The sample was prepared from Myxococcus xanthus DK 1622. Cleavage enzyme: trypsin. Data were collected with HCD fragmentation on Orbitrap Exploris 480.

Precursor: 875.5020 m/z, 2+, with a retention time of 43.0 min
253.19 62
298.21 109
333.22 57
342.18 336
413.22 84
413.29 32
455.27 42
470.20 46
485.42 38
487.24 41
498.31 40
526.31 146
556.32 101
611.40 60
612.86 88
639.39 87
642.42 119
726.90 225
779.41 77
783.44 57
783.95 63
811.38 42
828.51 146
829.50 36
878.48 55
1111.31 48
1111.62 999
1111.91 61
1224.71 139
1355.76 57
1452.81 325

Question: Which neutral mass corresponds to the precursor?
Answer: The expression (m/z − 1.00728) × 2 evaluates to 1748.989 Da.

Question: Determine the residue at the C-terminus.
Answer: Lysine (K).

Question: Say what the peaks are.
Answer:
m/z 333.22: y3+ +VSK
m/z 642.42: y6+ +PLV
m/z 828.51: y7+ +W
m/z 1111.62: y10+ +PAD
m/z 556.32: y10++
m/z 1224.71: y11+ +L
m/z 612.86: y11++
m/z 1355.76: y12+ +M
m/z 1452.81: y13+ +P
m/z 726.90: y13++
m/z 783.44: y14++ +L
m/z 298.21: b3+ +ALL
m/z 526.31: b5+ +PM
m/z 639.39: b6+ +L
m/z 498.31: a5+
m/z 611.40: a6+
m/z 342.18: internal-LPM
m/z 413.22: internal-MLPA
m/z 455.27: internal-LLPM
m/z 470.20: internal-PADW

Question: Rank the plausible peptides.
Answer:
1) ALLPMLPADWPLVVSK (99%)